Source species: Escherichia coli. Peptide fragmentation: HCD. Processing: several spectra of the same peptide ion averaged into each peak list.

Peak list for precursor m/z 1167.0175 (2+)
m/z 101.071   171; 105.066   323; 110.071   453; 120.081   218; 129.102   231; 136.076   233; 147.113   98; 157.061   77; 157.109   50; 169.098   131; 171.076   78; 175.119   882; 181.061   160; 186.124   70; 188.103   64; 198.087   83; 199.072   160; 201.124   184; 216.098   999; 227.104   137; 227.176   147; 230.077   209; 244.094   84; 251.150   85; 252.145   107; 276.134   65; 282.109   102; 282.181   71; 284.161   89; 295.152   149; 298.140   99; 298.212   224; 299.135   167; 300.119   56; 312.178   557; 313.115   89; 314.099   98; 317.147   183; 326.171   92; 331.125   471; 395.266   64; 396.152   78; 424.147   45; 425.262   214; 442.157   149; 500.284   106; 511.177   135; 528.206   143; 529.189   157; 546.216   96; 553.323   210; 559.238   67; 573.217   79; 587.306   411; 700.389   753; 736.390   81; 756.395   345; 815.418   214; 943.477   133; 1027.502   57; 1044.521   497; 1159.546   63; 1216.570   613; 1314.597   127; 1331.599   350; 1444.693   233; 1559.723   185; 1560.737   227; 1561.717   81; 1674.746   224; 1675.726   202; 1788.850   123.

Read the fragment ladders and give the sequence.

The precursor is at m/z 1167.0175, its charge is 2+, and its neutral mass is 2332.020 Da.

From a start of water plus a proton (19.018), the y ions read from the C-terminal end:
y1 175.119: +156.101 = R
y2 312.178: +137.059 = H
y3 425.262: +113.084 = L/I
y4 553.323: +128.061 = Q
y5 700.389: +147.066 = F
y6 815.418: +115.029 = D
y7 943.477: +128.059 = Q
y8 1044.521: +101.044 = T
y9 1159.546: +115.025 = D
y10 1216.570: +57.024 = G
y11 1331.599: +115.029 = D
y12 1444.693: +113.094 = L/I
y13 1559.723: +115.030 = D
y14 1674.746: +115.023 = D
Gap between the last y ion and the whole peptide (MH+): 658.28 = an unassigned stretch

b-ion ladder, read starting at the N-terminus, from a single proton (1.007):
b2 216.098: +215.091 = perhaps N + T, or Q + S (order unknown)
b3 317.147: +101.049 = T
b5 546.216: +229.069 = perhaps D + N (order unknown)

Between the cleavages of b 546.216 and y 1674.746, by the precursor mass: 113.07 = L/I

So far the sequence reads [gap 215.091]T[gap 229.069]LDDLDGDTQDFQLHR, with masses in place of the unread parts. Read L as L or I.

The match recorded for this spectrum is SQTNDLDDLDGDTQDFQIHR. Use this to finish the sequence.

SQ weighs 215.091, for the gap of 215.091.
ND weighs 229.070, for the gap of 229.069.
The peptide's calculated mass is 2332.020 Da.

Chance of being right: 0.99
Labelled peaks:
- imm Q, 101.071
- imm H, 110.071
- imm F, 120.081
- y(1)-H2O, 157.109
- y(1), 175.119
- a(2), 188.103
- b(2)-H2O, 198.087
- b(2)-NH3, 199.072
- b(2), 216.098
- int. ND, 230.077
- int. QD, 244.094
- int. IH, 251.150
- int. FQ, 276.134
- y(2)-NH3, 295.152
- b(3)-H2O, 299.135
- b(3)-NH3, 300.119
- y(2), 312.178
- int. TND-H2O, 313.115
- b(3), 317.147
- int. TND, 331.125
- y(3), 425.262
- b(5)-H2O, 528.206
- b(5)-NH3, 529.189
- b(5), 546.216
- y(4), 553.323
- y(5), 700.389
- y(6), 815.418
- y(7), 943.477
- y(8)-NH3, 1027.502
- y(8), 1044.521
- y(9), 1159.546
- y(10), 1216.570
- y(11), 1331.599
- y(12), 1444.693
- y(13), 1559.723
- y(13) isotope, 1560.737
- y(13) 2nd isotope, 1561.717
- y(14), 1674.746
- y(14) isotope, 1675.726